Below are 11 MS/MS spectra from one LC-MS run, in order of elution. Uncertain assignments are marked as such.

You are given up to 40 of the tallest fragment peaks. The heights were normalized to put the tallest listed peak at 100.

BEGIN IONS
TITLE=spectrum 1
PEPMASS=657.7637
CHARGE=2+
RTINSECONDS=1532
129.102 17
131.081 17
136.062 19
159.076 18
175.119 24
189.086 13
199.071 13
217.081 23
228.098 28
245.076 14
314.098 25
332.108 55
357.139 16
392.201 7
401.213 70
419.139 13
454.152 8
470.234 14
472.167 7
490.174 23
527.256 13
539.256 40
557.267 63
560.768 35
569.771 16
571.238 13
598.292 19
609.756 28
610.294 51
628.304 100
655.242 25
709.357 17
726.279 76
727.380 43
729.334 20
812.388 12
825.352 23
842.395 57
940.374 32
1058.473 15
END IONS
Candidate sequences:
1. ASSEDVASS(+79.97)PER - firm
Matched peaks: y(6)-H3PO4+ = 628.304; y(6)+ = 726.279; y(3)+ = 401.213; y(5)-H3PO4+ = 557.267; y(8)-H3PO4+ = 842.395; internal SED = 332.108; y(8)+ = 940.374; b(3)-H2O+ = 228.098; y(5)+ = 655.242; internal SED-H2O = 314.098; y(1)+ = 175.119; internal SE = 217.081; b(5)+ = 490.174; y(7)+ = 825.352; b(2)+ = 159.076; a(2)+ = 131.081; b(4)-H2O+ = 357.139; y(10)-H3PO4+ = 1058.473; y(4)-H3PO4+ = 470.234; internal ED = 245.076; internal SE-H2O = 199.071; internal SE-CO = 189.086; b(6)-H2O+ = 571.238; internal SSED = 419.139; b(5)-H2O+ = 472.167

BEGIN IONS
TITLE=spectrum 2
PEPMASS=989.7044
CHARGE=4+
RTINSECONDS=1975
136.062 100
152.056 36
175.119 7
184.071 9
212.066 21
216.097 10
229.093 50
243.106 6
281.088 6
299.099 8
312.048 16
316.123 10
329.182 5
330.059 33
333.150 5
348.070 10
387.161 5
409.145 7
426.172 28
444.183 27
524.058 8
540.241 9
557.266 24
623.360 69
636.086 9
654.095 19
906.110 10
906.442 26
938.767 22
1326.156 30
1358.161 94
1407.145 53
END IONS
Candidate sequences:
1. NNSQIASGQNQPQAAAGSHQLSM(+15.99)GQPHNAAGPS(+79.97)PHTLR - tentative
Matched peaks: y(5)+ = 623.360; b(2)+ = 229.093; b(4)-H2O+ = 426.172; b(4)+ = 444.183; b(5)+ = 557.266; y(27)+++ = 938.767; b(2)-NH3+ = 212.066; internal ASG = 216.097; b(3)+ = 316.123; b(5)-NH3+ = 540.241; b(3)-NH3+ = 299.099; y(1)+ = 175.119; internal SQI = 329.182; internal SGQN = 387.161

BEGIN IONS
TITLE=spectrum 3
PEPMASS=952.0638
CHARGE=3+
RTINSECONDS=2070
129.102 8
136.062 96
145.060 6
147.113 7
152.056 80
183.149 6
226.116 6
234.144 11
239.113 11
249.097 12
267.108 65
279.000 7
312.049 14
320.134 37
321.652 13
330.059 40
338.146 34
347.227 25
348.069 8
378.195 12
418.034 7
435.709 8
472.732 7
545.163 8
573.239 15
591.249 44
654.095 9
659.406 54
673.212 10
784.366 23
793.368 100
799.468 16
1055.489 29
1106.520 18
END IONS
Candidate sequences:
1. HEAPSS(+79.97)PISGQPC(+57.02)GDDQNAS(+79.97)PSKLSK - fair
2. HEAPS(+79.97)SPISGQPC(+57.02)GDDQNAS(+79.97)PSKLSK - speculative
3. HEAPSSPIS(+79.97)GQPC(+57.02)GDDQNAS(+79.97)PSKLSK - speculative
Positional isomers that this scan does not fully resolve.
Matched peaks for the leading candidate: y(15)-H3PO4++ = 793.368; b(2)+ = 267.108; y(6)+ = 659.406; b(6)-H3PO4+ = 591.249; b(3)-H2O+ = 320.134; b(3)+ = 338.146; y(3)+ = 347.227; y(8)-H3PO4+ = 799.468; b(2)-H2O+ = 249.097; a(2)+ = 239.113; y(2)+ = 234.144; y(1)-H2O+ = 129.102; internal PC(+57.02)GDD = 545.163; y(1)+ = 147.113; internal SG = 145.060; internal QP = 226.116

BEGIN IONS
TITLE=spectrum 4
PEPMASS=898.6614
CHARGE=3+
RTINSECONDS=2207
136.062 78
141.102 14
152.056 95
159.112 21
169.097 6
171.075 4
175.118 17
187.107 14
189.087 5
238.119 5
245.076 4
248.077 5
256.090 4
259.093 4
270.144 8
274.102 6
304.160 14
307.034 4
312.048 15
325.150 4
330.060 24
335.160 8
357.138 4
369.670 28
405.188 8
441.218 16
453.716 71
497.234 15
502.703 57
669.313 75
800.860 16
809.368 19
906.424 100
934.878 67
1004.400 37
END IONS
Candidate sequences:
1. VSTGDTS(+79.97)PC(+57.02)GTEEDSSPAS(+79.97)PMHER - fair
2. VSTGDT(+79.97)SPC(+57.02)GTEEDSSPAS(+79.97)PMHER - speculative
Positional isomers that this scan does not fully resolve.
Matched peaks for the leading candidate: y(8)-H3PO4+ = 906.424; y(5)+ = 669.313; y(8)-H3PO4++ = 453.716; y(17)-H3PO4++ = 934.878; y(8)++ = 502.703; y(8)+ = 1004.400; y(6)-H3PO4++ = 369.670; a(2)+ = 159.112; y(7)-H3PO4+ = 809.368; y(1)+ = 175.118; y(3)+ = 441.218; y(9)-H3PO4++ = 497.234; b(2)+ = 187.107; y(2)+ = 304.160; y(5)++ = 335.160; b(3)-H2O+ = 270.144; y(7)-H3PO4++ = 405.188; b(2)-H2O+ = 169.097; internal TGD = 274.102; internal ST = 189.087; internal ED = 245.076; internal TGD-H2O = 256.090; internal EE = 259.093; internal ST-H2O = 171.075

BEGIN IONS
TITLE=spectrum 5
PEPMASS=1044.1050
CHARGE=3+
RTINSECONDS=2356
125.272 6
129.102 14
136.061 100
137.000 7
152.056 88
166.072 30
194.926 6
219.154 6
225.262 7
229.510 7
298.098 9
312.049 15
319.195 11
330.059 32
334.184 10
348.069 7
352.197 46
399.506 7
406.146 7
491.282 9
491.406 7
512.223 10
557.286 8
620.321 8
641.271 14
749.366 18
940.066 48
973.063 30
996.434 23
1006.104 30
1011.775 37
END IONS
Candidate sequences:
1. TLHC(+57.02)EGTEINS(+79.97)DDEQESKEVEETATAK - tentative
2. TLHC(+57.02)EGTEINSDDEQES(+79.97)KEVEETATAK - tentative
Positional isomers that this scan does not fully resolve.
Matched peaks for the leading candidate: b(3)+ = 352.197; y(18)-H3PO4++ = 996.434; y(7)+ = 749.366; y(1)-H2O+ = 129.102; b(5)+ = 641.271; y(3)+ = 319.195; b(4)+ = 512.223; b(3)-H2O+ = 334.184; y(5)+ = 491.282; y(6)+ = 620.321

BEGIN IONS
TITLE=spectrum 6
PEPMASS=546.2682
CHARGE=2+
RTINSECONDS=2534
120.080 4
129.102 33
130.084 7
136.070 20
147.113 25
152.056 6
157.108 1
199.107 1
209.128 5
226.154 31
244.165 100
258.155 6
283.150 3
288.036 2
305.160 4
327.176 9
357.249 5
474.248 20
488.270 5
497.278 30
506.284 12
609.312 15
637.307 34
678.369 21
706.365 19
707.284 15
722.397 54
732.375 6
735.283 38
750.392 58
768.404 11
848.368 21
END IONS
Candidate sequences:
1. RTS(+79.97)FYLPK - good
Matched peaks: y(2)+ = 244.165; b(6)-H3PO4+ = 750.392; b(5)+ = 735.283; b(5)-H3PO4+ = 637.307; y(1)-H2O+ = 129.102; y(2)-H2O+ = 226.154; precursor-H3PO4++ = 497.278; y(1)+ = 147.113; b(6)+ = 848.368; b(4)-H3PO4+ = 474.248; b(3)-H3PO4+ = 327.176; y(1)-NH3+ = 130.084; b(2)+ = 258.155; y(3)+ = 357.249; F immonium = 120.080

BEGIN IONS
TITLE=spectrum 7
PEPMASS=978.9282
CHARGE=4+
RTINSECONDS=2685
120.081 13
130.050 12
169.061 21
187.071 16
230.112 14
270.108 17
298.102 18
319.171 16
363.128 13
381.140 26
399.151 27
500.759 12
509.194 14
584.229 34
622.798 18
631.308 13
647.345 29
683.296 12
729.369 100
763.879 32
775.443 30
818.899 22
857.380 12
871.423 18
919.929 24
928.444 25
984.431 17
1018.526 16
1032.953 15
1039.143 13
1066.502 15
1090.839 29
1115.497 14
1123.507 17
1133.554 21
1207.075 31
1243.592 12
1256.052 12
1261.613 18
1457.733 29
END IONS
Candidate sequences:
1. EGETQGVAFEHESPADFQNSQS(+79.97)PVQDQDKSQLSGR - fair
2. EGETQGVAFEHESPADFQNS(+79.97)QSPVQDQDKSQLSGR - speculative
Positional isomers that this scan does not fully resolve.
Matched peaks for the leading candidate: y(13)++ = 729.369; b(6)-H2O+ = 584.229; y(14)-H3PO4++ = 763.879; y(7)+ = 775.443; y(13)+ = 1457.733; y(6)+ = 647.345; b(4)-H2O+ = 399.151; y(17)-H3PO4++ = 928.444; b(2)-H2O+ = 169.061; y(10)+ = 1133.554; y(16)-H3PO4++ = 871.423; y(11)+ = 1261.613; y(11)-NH3++ = 622.798; b(3)-H2O+ = 298.102; y(9)+ = 1018.526; y(3)+ = 319.171; b(2)+ = 187.071; y(18)-NH3++ = 1032.953; internal TQ = 230.112; F immonium = 120.081; y(11)++ = 631.308; b(7)-H2O+ = 683.296; y(9)-H2O++ = 500.759; y(11)-H2O+ = 1243.592

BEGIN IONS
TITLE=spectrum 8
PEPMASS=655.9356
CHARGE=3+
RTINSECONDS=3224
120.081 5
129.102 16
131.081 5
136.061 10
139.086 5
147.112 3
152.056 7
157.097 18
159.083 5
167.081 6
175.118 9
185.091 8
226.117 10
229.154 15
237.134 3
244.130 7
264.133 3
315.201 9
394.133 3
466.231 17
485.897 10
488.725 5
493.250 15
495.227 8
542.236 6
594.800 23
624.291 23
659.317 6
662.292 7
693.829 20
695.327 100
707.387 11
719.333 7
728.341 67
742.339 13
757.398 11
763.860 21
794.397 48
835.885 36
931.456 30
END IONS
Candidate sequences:
1. VGSAS(+79.97)S(+79.97)EGSIHVAMGNFR - fair
2. VGS(+79.97)ASS(+79.97)EGSIHVAMGNFR - speculative
Positional isomers that this scan does not fully resolve.
Matched peaks for the leading candidate: y(6)+ = 695.327; y(7)+ = 794.397; y(8)+ = 931.456; y(5)+ = 624.291; y(11)++ = 594.800; y(13)-H3PO4++ = 693.829; b(2)+ = 157.097; y(8)++ = 466.231; a(2)+ = 129.102; y(4)+ = 493.250; b(3)-H2O+ = 226.117; y(1)+ = 175.118; b(3)+ = 244.130; y(12)++ = 659.317; b(2)-H2O+ = 139.086; F immonium = 120.081; internal HV = 237.134

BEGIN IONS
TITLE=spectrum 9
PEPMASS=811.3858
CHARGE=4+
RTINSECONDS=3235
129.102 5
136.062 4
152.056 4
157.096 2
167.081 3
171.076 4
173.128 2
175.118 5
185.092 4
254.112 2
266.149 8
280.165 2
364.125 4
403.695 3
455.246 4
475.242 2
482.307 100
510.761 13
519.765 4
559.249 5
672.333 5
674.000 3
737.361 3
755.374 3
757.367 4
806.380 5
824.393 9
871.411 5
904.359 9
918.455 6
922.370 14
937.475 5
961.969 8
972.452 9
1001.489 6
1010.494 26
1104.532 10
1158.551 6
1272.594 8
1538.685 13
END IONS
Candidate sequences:
1. S(+79.97)PVKPMDSITSPSIAELHNSVTNC(+57.02)DPPLR - good
Matched peaks: y(4)+ = 482.307; y(18)++ = 1010.494; b(8)+ = 922.370; y(20)++ = 1104.532; y(8)+ = 972.452; b(8)-H3PO4+ = 824.393; b(8)-H2O+ = 904.359; y(11)+ = 1272.594; y(17)++ = 961.969; b(3)-H3PO4+ = 266.149; y(18)-H2O++ = 1001.489; y(10)+ = 1158.551; y(16)++ = 918.455; b(9)-H3PO4+ = 937.475; y(7)+ = 871.411; y(1)+ = 175.118; b(10)-H3PO4++ = 519.765; b(3)+ = 364.125; y(6)+ = 757.367; internal SP = 185.092; b(7)-H3PO4+ = 737.361; b(2)-H3PO4+ = 167.081; y(18)+++ = 674.000; internal SP-CO = 157.096

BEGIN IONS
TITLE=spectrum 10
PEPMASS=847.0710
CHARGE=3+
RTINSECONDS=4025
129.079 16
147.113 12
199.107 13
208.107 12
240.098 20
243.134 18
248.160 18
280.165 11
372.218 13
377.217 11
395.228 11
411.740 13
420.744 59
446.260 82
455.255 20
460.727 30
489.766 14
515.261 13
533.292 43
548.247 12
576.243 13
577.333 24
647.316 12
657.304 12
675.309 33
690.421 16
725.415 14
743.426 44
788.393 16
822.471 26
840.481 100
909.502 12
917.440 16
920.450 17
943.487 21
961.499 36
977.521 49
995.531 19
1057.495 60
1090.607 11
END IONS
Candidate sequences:
1. TPS(+79.97)PLVLEGTIEQSS(+79.97)PPLSPTTK - good
2. T(+79.97)PSPLVLEGTIEQSS(+79.97)PPLSPTTK - speculative
Positional isomers that this scan does not fully resolve.
Matched peaks for the leading candidate: y(8)+ = 840.481; y(4)+ = 446.260; b(10)-H2O+ = 1057.495; y(8)++ = 420.744; b(10)-H3PO4+ = 977.521; y(7)+ = 743.426; y(5)+ = 533.292; b(6)+ = 675.309; y(8)-H2O+ = 822.471; b(6)-H3PO4+ = 577.333; y(9)-H3PO4++ = 455.255; y(2)+ = 248.160; internal LE = 243.134; b(7)-H3PO4+ = 690.421; b(8)+ = 917.440; b(7)+ = 788.393; y(7)-H2O+ = 725.415; y(8)-H2O++ = 411.740; b(2)+ = 199.107; y(7)++ = 372.218; b(5)+ = 576.243; y(9)-H3PO4+ = 909.502; a(6)+ = 647.316; a(5)+ = 548.247; b(6)-H2O+ = 657.304; y(1)+ = 147.113; internal PPLS = 395.228; b(11)-H3PO4+ = 1090.607

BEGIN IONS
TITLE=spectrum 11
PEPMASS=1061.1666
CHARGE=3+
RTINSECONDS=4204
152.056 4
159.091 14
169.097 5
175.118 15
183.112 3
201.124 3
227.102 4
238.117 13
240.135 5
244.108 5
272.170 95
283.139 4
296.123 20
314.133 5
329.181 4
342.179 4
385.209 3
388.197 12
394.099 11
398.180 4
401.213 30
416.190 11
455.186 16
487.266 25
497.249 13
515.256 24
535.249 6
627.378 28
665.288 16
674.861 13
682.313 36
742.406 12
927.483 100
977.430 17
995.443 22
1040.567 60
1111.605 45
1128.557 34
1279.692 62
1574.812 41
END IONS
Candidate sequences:
1. VTAGWPSEPGQGDLNPES(+79.97)PAALGQDLLEPR - firm
Matched peaks: y(8)+ = 927.483; y(2)+ = 272.170; y(12)+ = 1279.692; y(9)+ = 1040.567; y(10)+ = 1111.605; y(15)-H3PO4+ = 1574.812; y(22)-H3PO4++ = 1128.557; y(3)+ = 401.213; y(5)+ = 627.378; a(5)+ = 487.266; b(5)+ = 515.256; internal PSE-H2O = 296.123; internal PGQGD = 455.186; y(1)+ = 175.118; W immonium = 159.091; b(5)-H2O+ = 497.249; y(13)-H3PO4++ = 674.861; y(6)+ = 742.406; internal PES(+79.97) = 394.099; internal TAGW = 416.190; internal GW = 244.108; internal PA = 169.097; internal PSE = 314.133; internal PAA = 240.135; internal PGQ = 283.139; internal EP = 227.102; b(4)+ = 329.181; b(2)+ = 201.124; b(2)-H2O+ = 183.112

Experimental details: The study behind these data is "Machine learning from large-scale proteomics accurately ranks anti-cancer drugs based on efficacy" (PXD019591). In terms of species, the sample is from Homo sapiens. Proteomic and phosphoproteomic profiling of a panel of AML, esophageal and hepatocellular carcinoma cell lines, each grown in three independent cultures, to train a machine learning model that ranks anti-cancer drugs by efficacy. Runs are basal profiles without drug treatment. Experimental condition: material: cancer cell line. Cleaved with trypsin. Measurements were performed with Q Exactive Plus as the instrument.